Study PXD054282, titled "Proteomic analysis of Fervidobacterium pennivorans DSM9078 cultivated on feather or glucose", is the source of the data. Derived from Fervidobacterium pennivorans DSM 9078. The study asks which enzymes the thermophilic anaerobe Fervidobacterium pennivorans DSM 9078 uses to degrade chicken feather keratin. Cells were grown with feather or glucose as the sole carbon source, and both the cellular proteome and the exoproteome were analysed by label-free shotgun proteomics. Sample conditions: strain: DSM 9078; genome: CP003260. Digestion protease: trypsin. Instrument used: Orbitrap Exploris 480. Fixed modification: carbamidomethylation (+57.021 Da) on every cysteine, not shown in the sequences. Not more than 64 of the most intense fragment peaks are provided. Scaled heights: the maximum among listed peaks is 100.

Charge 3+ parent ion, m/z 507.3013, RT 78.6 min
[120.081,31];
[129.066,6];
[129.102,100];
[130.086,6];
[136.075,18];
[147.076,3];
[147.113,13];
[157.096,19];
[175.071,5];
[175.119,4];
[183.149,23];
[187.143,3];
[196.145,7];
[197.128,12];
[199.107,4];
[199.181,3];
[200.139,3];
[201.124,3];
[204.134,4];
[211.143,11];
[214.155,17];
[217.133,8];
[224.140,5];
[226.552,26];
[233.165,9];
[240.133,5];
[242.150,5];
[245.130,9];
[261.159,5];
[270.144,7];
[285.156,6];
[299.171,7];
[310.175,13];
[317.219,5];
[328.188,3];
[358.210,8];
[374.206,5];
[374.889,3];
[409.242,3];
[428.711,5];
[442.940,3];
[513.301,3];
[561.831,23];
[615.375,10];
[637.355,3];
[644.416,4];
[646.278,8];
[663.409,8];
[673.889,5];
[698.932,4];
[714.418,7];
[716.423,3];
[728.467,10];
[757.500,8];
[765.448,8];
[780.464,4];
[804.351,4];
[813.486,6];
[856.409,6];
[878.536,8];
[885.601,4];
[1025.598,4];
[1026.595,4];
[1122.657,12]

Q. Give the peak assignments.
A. imm. F at 120.081, a2 at 129.102, y1-NH3 at 130.086, imm. Y at 136.075, y2-NH3++ at 147.076, y1 at 147.113, b2 at 157.096, int LP-CO at 183.149, int LP at 211.143, int QL-CO at 214.155, int PF-CO at 217.133, int FL-CO at 233.165, int QL at 242.150, int PF at 245.130, int FL at 261.159, b3 at 285.156, y2 at 310.175, int EVV at 328.188, int LPF at 358.210, y3 at 409.242, y8++ at 513.301, y9++ at 561.831, y5 at 637.355, y11-NH3++ at 673.889, int PFLKEV at 714.418, y6 at 765.448, y7 at 878.536, y8 at 1025.598, y8 13C at 1026.595, y9 at 1122.657

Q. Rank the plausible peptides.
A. GVQLPFLKEVVYK (almost certain, 99%)

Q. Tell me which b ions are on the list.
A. b2 and b3.

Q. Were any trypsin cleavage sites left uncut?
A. Cleavage was missed after K8, for a total of 1.